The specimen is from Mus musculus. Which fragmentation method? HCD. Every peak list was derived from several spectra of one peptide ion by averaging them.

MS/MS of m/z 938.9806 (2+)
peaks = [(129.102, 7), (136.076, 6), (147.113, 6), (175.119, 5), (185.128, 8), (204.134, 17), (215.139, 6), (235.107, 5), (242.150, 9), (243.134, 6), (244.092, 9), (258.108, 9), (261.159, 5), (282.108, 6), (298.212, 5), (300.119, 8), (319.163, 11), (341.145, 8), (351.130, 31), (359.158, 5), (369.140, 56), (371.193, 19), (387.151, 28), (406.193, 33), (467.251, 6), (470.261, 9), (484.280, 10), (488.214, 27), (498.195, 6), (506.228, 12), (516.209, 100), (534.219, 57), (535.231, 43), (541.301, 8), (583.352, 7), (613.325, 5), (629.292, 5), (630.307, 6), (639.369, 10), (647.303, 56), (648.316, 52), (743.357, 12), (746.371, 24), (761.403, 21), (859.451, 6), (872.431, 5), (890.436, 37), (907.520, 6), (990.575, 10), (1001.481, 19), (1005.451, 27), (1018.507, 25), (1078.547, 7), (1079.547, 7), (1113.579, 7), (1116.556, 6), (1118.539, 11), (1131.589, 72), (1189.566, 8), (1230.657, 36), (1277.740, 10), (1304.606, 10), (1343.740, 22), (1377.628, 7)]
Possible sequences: {"Q[-17.0265]STSFLVLQEILESDGK": "99%"}
Modifications: cyclisation to pyroglutamate on Q1
Calculated mass: 1875.9466 Da
Share of listed intensity explained: 74%
Bond coverage: 13 of 16
Protein match: PDZ and LIM domain protein 1 (Pdlim1, O70400)
Fragment ions:
516.209: b5-H2O
1131.589: y10
534.219: b5
647.303: b6
369.140: b4-H2O
648.316: y6
535.231: y5
1230.657: y11
406.193: y4
387.151: b4
1018.507: y9
746.371: b7
1343.740: y12
761.403: y7
371.193: int LQE
1001.481: y9-NH3
204.134: y2
506.228: a5
319.163: y3
484.280: int LQEI
258.108: int QE
470.261: int VLQE
242.150: int LQ
300.119: b3
129.102: y1-H2O
1113.579: y10-H2O
243.134: int EI
1116.556: b10
630.307: y6-H2O
282.108: b3-H2O
859.451: b8
215.139: int EI-CO
147.113: y1
872.431: y8-H2O
235.107: int SF
261.159: int FL
359.158: a4
629.292: b6-H2O